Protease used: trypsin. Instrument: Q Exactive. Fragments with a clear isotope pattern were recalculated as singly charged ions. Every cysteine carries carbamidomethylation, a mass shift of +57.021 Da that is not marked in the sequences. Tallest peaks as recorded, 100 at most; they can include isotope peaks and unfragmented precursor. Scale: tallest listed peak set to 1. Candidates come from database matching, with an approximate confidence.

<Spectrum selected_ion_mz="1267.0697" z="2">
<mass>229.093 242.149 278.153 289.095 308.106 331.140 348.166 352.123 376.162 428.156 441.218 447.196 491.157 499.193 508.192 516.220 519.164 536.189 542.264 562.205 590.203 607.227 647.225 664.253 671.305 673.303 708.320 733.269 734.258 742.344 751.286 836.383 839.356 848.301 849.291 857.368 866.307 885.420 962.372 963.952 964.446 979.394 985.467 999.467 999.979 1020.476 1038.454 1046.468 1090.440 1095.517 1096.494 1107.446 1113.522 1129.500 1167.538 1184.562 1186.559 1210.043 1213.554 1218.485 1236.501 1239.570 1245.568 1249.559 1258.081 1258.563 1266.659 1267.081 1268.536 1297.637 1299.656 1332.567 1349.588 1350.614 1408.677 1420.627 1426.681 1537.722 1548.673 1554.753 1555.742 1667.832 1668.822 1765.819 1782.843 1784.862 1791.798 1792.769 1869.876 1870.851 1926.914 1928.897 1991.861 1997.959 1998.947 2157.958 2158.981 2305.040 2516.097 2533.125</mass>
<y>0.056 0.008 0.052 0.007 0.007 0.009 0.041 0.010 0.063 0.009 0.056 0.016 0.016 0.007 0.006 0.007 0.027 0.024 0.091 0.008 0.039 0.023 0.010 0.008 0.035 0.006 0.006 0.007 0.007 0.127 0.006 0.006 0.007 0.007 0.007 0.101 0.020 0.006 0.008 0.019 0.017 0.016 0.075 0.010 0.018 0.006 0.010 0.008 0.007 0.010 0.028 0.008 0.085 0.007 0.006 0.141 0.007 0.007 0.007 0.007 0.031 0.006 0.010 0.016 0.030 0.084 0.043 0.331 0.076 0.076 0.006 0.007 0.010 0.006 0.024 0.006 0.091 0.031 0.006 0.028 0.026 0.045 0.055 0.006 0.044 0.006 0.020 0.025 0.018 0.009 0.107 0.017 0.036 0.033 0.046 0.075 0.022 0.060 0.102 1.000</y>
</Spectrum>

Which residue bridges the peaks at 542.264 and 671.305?
The observed gap, 129.041, agrees with the residue mass of glutamate (E), 129.043.

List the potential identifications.
GGNFCAGSDLQELAQKDAETYMK [very strong]

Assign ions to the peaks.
{"278.153": "y2+", "441.218": "y3+", "542.264": "y4+", "671.305": "y5+", "742.344": "y6+", "857.368": "y7+", "985.467": "y8+", "1113.522": "y9+", "1184.562": "y10+", "1297.637": "y11+", "1426.681": "y12+", "1554.753": "y13+", "1667.832": "y14+", "1782.843": "y15+", "1869.876": "y16+", "1926.914": "y17+", "963.952": "y17++", "1997.959": "y18+", "999.467": "y18++", "2157.958": "y19+", "2305.040": "y20+", "1210.043": "y21++", "229.093": "b3+", "376.162": "b4+", "536.189": "b5+", "607.227": "b6+", "664.253": "b7+", "751.286": "b8+", "866.307": "b9+", "979.394": "b10+", "1107.446": "b11+", "1236.501": "b12+", "1349.588": "b13+", "1420.627": "b14+", "1548.673": "b15+", "1791.798": "b17+", "1991.861": "b19+", "839.356": "y7-H2O+", "1095.517": "y9-H2O+", "1096.494": "y9-NH3+", "1167.538": "y10-NH3+", "1408.677": "y12-H2O+", "1537.722": "y13-NH3+", "1765.819": "y15-NH3+", "519.164": "b5-NH3+", "590.203": "b6-NH3+", "647.225": "b7-NH3+", "733.269": "b8-H2O+", "734.258": "b8-NH3+", "848.301": "b9-H2O+", "849.291": "b9-NH3+", "962.372": "b10-NH3+", "1090.440": "b11-NH3+", "1218.485": "b12-H2O+", "1332.567": "b13-NH3+", "1038.454": "b20-NH3++", "348.166": "a4+", "1258.081": "precursor-H2O++", "1258.563": "precursor-NH3++", "2533.125": "precursor+", "242.149": "int LQ", "289.095": "int CAG", "308.106": "int FC", "964.446": "y17++ M+1", "1668.822": "y14+ M+1", "1998.947": "y18+ M+1"}

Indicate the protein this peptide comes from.
Uncharacterized protein (NEMVEDRAFT_v1g175175, A7SWZ6), residues 82 to 104.

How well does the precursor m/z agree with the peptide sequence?
Compared with the calculated m/z (1267.0703), the error amounts to -0.5 ppm.

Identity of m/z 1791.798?
Assignment for m/z 1791.798: b17+, i.e. the first 17 residues (GGNFCAGSDLQELAQKD), charge 1+.